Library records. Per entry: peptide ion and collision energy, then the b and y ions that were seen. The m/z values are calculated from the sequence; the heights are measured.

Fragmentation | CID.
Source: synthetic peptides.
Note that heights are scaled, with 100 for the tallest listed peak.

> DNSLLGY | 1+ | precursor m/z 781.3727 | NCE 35
230.077[2%] b2
317.109[5%] b3
352.187[5%] y3
430.193[24%] b4
465.271[5%] y4
543.277[100%] b5
552.303[6%] y5
600.299[58%] b6

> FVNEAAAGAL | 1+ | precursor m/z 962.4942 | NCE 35
473.272[2%] y6
490.230[1%] b4
561.267[4%] b5
632.304[8%] b6
703.341[20%] b7
716.357[3%] y8
760.362[18%] b8
815.426[3%] y9
831.400[100%] b9

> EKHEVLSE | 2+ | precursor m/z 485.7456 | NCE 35
148.060[20%] y1
235.092[100%] y2
258.145[10%] b2
348.177[29%] y3
368.703[4%] b6++
395.204[16%] b3
412.219[41%] b7++
421.224[49%] y7++
447.245[10%] y4
524.246[10%] b4
576.288[2%] y5
623.315[31%] b5
713.346[22%] y6
736.399[51%] b6
823.431[16%] b7
841.441[4%] y7

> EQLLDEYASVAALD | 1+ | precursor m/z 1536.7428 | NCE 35
575.304[3%] y6
646.341[1%] y7
728.346[3%] b6
809.404[3%] y8
891.409[8%] b7
962.447[18%] b8
1049.479[11%] b9
1148.547[44%] b10
1166.558[2%] y11
1219.584[33%] b11
1290.621[44%] b12
1403.705[100%] b13

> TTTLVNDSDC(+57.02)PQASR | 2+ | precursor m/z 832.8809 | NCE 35
262.151[8%] y2
304.150[1%] b3
333.188[10%] y3
417.234[8%] b4
461.247[2%] y4
516.303[15%] b5
558.299[68%] y5
575.233[2%] y10++
624.767[4%] y11++
630.346[5%] b6
681.309[8%] y12++
718.330[41%] y6
731.833[26%] y13++
745.373[12%] b7
920.389[30%] y8
947.432[15%] b9
1035.416[29%] y9
1107.462[20%] b10
1149.459[100%] y10
1248.527[30%] y11
1332.574[6%] b12
1361.611[4%] y12
1403.611[9%] b13
1462.659[2%] y13
1490.643[4%] b14